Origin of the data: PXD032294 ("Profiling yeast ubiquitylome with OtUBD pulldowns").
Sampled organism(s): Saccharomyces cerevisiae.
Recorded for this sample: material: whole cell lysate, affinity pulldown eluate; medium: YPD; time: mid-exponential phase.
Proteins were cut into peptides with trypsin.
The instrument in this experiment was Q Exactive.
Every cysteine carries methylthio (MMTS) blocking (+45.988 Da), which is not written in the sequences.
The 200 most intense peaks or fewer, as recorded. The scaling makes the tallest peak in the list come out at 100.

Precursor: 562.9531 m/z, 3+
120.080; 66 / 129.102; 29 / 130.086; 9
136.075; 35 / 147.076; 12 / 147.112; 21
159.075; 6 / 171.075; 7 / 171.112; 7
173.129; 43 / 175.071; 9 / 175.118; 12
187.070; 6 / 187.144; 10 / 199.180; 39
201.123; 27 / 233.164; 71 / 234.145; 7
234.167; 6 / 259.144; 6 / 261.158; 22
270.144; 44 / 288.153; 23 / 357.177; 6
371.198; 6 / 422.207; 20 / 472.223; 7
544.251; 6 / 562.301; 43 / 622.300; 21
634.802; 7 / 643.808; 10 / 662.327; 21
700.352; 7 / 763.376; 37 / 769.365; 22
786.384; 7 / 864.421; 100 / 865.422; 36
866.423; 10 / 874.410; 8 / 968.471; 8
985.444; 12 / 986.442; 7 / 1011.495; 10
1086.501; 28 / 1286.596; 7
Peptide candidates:
* SSLISLTSEFGHGHSK (confident)
Modifications: none | Chemical formula: C73H115N21O25 | Calculated monoisotopic mass: 1685.8373 Da | Error: +0.1 ppm | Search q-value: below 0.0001 | Neutral mass: 1685.837 Da | Order taken from the database: S5-L6, S8-E9, G11-G13
Identified fragments:
ion	m/z
imm(F)	120.08
y1-H2O	129.10
y1-NH3	130.09
a2	147.08
y1	147.11
b2	175.07
y2	234.15
b3-H2O	270.14
b3	288.15
y3	371.20
y6	622.30
y12-H2O^2	634.80
y12^2	643.81
y13^2	700.35
y7	769.37
y9	985.44
y9 iso1	986.44
y10	1086.50
y12	1286.60